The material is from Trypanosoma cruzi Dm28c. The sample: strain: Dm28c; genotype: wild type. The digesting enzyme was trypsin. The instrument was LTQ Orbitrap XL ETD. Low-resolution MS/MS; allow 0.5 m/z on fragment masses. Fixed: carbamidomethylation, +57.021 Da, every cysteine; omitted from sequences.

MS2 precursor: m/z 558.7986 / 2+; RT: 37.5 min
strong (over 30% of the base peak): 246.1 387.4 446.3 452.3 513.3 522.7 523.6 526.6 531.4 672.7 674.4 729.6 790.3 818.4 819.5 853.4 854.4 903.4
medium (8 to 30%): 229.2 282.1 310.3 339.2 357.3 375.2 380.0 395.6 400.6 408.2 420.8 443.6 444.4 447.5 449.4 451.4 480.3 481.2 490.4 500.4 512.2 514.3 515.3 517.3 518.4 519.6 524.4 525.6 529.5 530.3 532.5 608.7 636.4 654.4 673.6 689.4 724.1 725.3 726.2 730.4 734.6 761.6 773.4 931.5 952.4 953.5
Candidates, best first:
- QGLGSEVAEVK (99%)
Mass error: +0.4 ppm; Observed mass: 1115.583 Da
Ions assigned:
- 229.2: y2-NH3
- 246.1: y2
- 282.1: b3-NH3
- 339.2: b4-NH3
- 357.3: y3-H2O
- 375.2: y3
- 446.3: y4
- 447.5: y4+i
- 654.4: b7-NH3
- 674.4: y6
- 725.3: b8-NH3
- 761.6: y7
- 818.4: y8
- 819.5: y8+i
- 853.4: b9-H2O
- 854.4: b9-H2O+i
- 931.5: y9